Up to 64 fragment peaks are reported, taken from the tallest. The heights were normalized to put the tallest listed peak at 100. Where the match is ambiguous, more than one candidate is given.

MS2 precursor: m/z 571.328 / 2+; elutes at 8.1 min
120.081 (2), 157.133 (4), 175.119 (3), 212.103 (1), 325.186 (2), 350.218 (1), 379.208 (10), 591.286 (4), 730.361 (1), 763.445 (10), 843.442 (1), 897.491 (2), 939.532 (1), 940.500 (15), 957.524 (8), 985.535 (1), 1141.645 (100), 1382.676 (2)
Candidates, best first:
- ALPLRPDGFR - fairly high, 90%
PTMs: none
Formula: C52H84N16O13
Calculated mass: 1140.6404 Da
Matched intensity: 94%
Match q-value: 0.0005
Measured neutral mass: 1140.641 Da
Labelled peaks: y1 175.119 | y3 379.208 | y5 591.286 | y8 957.524 | b7 763.445 | y6-NH3 730.361 | y7-NH3 843.442 | y8-NH3 940.500 | a2 157.133 | parent 1141.645 | immonium F 120.081

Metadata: The proteins were cleaved with trypsin. The mass spectrometer was Orbitrap Fusion Lumos.